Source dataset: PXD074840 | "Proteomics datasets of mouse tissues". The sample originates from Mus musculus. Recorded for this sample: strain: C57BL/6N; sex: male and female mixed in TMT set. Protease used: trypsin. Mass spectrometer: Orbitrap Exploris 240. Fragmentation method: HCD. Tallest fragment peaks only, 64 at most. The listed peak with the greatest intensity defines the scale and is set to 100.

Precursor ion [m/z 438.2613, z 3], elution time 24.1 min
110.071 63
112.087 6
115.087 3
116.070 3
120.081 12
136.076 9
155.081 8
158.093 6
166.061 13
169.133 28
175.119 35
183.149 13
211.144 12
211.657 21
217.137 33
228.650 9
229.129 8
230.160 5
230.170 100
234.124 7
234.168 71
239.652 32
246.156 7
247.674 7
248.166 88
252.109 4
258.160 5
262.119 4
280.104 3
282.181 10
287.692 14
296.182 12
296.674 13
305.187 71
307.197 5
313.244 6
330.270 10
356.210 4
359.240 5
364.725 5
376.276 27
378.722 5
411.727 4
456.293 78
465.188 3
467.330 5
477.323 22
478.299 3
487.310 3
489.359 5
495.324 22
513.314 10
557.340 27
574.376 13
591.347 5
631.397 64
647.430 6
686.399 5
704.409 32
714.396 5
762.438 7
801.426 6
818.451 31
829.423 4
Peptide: K[+229.1629]HNFTPLAR, fair, 75% or [+229.1629]-KHNFTPLAR, speculative, 20%
The site of the modification is ambiguous.
Source protein: 3-ketoacyl-CoA thiolase, mitochondrial (Acaa2, Q8BWT1)
Protein positions: 270-278
Organism: Mus musculus
What each peak is (best match):
110.071 63 imm. H
112.087 6 imm. R-NH3
115.087 3 unassigned
116.070 3 unassigned
120.081 12 imm. F
136.076 9 unassigned
155.081 8 unassigned
158.093 6 y1-NH3
166.061 13 unassigned
169.133 28 unassigned
175.119 35 y1
183.149 13 internal PL-CO
211.144 12 internal PL
211.657 21 unassigned
217.137 33 unassigned
228.650 9 y4^2
229.129 8 y2-NH3
230.160 5 unassigned
230.170 100 tag ion
234.124 7 internal NF-CO
234.168 71 unassigned
239.652 32 b2-NH3^2
246.156 7 y2
247.674 7 unassigned
248.166 88 b2^2
252.109 4 internal HN
258.160 5 unassigned
262.119 4 internal NF
280.104 3 unassigned
282.181 10 internal PLA
287.692 14 unassigned
296.182 12 b3-H2O^2
296.674 13 b3-NH3^2
305.187 71 b3^2
307.197 5 unassigned
313.244 6 unassigned
330.270 10 a1
356.210 4 unassigned
359.240 5 y3
364.725 5 unassigned
376.276 27 unassigned
378.722 5 b4^2
411.727 4 unassigned
456.293 78 y4
465.188 3 unassigned
467.330 5 a2
477.323 22 unassigned
478.299 3 b2-NH3
487.310 3 unassigned
489.359 5 unassigned
495.324 22 b2
513.314 10 unassigned
557.340 27 y5
574.376 13 unassigned
591.347 5 unassigned
631.397 64 unassigned
647.430 6 unassigned
686.399 5 y6-H2O
704.409 32 y6
714.396 5 unassigned
762.438 7 unassigned
801.426 6 y7-NH3
818.451 31 y7
829.423 4 unassigned